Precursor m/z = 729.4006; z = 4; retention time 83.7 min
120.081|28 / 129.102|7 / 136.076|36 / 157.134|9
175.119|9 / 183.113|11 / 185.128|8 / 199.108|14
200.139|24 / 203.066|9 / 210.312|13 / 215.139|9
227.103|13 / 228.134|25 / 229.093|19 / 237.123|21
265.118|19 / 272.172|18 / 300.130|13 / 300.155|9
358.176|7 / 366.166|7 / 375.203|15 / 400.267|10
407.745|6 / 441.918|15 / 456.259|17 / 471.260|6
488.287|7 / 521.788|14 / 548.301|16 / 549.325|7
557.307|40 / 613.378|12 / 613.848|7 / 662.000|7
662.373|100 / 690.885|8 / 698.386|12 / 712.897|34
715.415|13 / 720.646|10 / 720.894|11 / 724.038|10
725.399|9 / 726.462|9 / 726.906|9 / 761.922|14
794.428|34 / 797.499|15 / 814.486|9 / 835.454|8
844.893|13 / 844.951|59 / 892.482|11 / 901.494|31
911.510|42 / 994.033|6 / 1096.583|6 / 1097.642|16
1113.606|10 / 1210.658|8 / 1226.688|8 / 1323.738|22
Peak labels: 120.08 = immonium F; 136.08 = immonium Y; 157.13 = internal AL-CO; 175.12 = y1; 185.13 = internal AL; 199.11 = internal TP; 200.14 = a2; 215.14 = internal LT; 227.10 = internal PE; 228.13 = b2; 229.09 = internal NN; 237.12 = internal TY-CO; 265.12 = internal TY; 272.17 = y2; 300.13 = internal NNA; 358.18 = b3-NH3; 366.17 = internal TYT; 375.20 = b3; 400.27 = y3; 441.92 = y13^3; 471.26 = b4-NH3; 488.29 = b4; 549.33 = y11^2; 613.38 = y5; 613.85 = y12^2; 662.37 = y13^2; 698.39 = b6-NH3; 712.90 = y14^2; 715.42 = b6; 726.46 = y6; 794.43 = y15^2; 797.50 = y7; 814.49 = b7; 844.95 = y16^2; 892.48 = y17-H2O^2; 901.49 = y17^2; 994.03 = y19^2; 1096.58 = b10-NH3; 1097.64 = y11; 1113.61 = b10; 1226.69 = b11; 1323.74 = y13
Putative IDs:
* QVFLNLVNNALTYTPEGGSVAINVKPR: 0.99
Chemical formula: C131H212N36O39; Monoisotopic mass: 2913.5712 Da; Error: +0.7 ppm; Intensity explained: 72%; Bond coverage: 19 of 26; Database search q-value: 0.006; Species: Bacillus subtilis; Measured neutral mass: 2913.573 Da

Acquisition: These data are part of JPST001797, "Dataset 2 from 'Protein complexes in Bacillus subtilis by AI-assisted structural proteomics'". The sample comes from Bacillus subtilis subsp. subtilis str. 168. Whole-cell crosslinking mass spectrometry maps protein-protein interactions in Bacillus subtilis. Cells were crosslinked in suspension with the cleavable crosslinker DSSO, lysed, and this dataset covers the cell debris (insoluble) proteome, digested, enriched and fractionated by strong cation exchange and peptide size exclusion chromatography. Interactions were used to validate AlphaFold-Multimer structural models. In-cell DSSO crosslinking, lysis, insoluble debris fraction, tryptic digestion, SCX enrichment/fractionation then peptide SEC; LC-MS/MS on Q Exactive HF with Ultimate 3000 UHPLC. The sample: strain: 168; material: cell debris (insoluble fraction); treatment: in-cell crosslinking with DSSO; fraction: SCX 4. Cleaved with trypsin. Spectra from Q Exactive HF.